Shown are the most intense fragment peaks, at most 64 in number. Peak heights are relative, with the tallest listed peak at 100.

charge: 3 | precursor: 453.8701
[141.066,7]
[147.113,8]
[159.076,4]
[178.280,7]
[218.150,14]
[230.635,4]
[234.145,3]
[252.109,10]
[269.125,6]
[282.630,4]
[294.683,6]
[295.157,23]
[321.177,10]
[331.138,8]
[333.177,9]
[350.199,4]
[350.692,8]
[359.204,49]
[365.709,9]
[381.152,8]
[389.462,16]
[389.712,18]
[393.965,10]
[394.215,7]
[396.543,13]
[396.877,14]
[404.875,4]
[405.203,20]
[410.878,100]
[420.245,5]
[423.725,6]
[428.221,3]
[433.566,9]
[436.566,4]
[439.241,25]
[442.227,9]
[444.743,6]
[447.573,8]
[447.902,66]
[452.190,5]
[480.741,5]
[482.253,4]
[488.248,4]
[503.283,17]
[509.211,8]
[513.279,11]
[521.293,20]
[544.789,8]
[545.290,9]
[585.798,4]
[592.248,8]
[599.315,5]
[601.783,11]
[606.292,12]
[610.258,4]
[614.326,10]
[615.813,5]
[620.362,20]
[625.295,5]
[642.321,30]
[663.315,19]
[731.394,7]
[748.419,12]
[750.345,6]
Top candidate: NHEAGTSGCGIDAK
Certainty: 0.99
Formula: C53H86N18O22S | Monoisotopic mass: 1358.5885 Da | Precursor mass error: -0.0 ppm | Intensity explained: 16% | Backbone bonds with an ion: 11 of 13 | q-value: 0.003 | Source protein: Centrosomal protein of 170 kDa (CEP170, Q5SW79) | Position in protein: 204-217 | Observed mass: 1358.588 Da | Order taken from the database: N1-H2, G10-I11
Fragment matches:
| m/z | ion |
|---|---|
| 147.113 | y1 |
| 218.150 | y2 |
| 252.109 | b2 |
| 333.177 | y3 |
| 381.152 | b3 |
| 452.190 | b4 |
| 503.283 | y5 |
| 509.211 | b5 |
| 592.248 | b6-H2O |
| 606.292 | y6 |
| 610.258 | b6 |
| 663.315 | y7 |
| 750.345 | y8 |

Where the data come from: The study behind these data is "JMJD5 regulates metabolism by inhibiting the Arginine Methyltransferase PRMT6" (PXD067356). The study covers Homo sapiens and Mus musculus. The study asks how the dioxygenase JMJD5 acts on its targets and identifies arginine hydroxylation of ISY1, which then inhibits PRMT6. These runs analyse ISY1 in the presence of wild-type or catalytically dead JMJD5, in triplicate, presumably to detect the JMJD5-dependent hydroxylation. Experimental condition: genotype: JMJD5 catalytically dead mutant. Protein cleavage by trypsin. The fragmentation method was HCD, and the measurements were made on Orbitrap Fusion Lumos.